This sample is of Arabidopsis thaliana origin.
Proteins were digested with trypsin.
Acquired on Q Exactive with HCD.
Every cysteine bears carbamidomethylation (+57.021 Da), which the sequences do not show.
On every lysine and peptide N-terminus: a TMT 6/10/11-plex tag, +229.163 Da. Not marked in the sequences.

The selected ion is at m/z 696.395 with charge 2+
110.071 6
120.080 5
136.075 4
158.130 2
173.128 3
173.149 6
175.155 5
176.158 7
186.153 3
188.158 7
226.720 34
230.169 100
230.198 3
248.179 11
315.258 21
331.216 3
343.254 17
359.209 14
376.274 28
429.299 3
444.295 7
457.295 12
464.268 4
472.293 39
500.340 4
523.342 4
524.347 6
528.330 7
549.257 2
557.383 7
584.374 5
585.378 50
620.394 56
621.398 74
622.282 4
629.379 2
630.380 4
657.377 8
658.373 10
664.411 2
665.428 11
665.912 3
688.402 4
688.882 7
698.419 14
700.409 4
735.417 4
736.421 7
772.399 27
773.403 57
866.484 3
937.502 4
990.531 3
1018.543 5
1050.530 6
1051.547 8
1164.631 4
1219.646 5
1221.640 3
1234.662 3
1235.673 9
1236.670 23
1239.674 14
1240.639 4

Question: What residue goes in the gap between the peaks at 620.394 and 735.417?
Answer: A difference of 115.023 is observed; it matches aspartate (D), residue mass 115.027.

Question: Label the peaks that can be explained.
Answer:
- imm. F, 120.080
- cleaved tag, 230.169
- a1, 315.258
- b1, 343.254
- y4-H2O(2+), 359.209
- y1, 376.274
- a2, 429.299
- b2, 457.295
- a3, 500.340
- y2, 523.342
- b3, 528.330
- y3, 620.394
- a4, 629.379
- b4, 657.377
- y4, 735.417
- b5, 772.399

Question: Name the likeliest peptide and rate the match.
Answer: INAEDPFK (prob. 0.99)

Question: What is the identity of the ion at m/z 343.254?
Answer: At m/z 343.254 the ion is b1, which denotes the first residue (I), charge 1+.

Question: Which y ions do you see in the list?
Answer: y1, y2, y3 and y4.

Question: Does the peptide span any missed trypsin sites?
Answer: Zero missed sites.